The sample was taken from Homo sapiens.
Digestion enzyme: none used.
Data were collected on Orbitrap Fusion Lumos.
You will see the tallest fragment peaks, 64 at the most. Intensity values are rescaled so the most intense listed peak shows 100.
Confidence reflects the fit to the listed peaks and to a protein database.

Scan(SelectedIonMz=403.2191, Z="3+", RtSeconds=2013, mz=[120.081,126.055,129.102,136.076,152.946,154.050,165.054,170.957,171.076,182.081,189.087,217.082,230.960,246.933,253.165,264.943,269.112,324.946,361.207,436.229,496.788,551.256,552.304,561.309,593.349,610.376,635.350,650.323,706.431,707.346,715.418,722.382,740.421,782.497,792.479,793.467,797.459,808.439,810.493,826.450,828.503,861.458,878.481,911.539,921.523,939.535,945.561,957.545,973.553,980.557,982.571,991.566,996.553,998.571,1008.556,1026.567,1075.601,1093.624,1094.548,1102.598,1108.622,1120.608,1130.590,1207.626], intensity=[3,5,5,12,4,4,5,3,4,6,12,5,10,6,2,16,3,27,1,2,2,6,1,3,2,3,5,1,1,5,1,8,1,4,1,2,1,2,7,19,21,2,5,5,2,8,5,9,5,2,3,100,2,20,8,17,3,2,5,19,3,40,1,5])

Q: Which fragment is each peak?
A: y_1 182.081; y_2 269.112; y_5 635.350; y_6 722.382; y_7 878.481; y_8 991.566; y_9 1120.608; b_2 217.082; b_7 826.450; b_8 939.535; b_9 1026.567; y_7-NH3 861.458; y_8-H2O 973.553; y_9-H2O 1102.598; b_7-H2O 808.439; b_8-H2O 921.523; b_9-H2O 1008.556; a_2 189.087; a_8 911.539; a_9 998.571; Imm-Y 136.076

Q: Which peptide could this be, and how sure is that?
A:
  SELRSPRISY - 0.99

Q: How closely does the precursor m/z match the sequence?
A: Against the calculated m/z of 403.2192, the error is -0.2 ppm.

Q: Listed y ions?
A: y1, y2, y5, y6, y7, y8 and y9.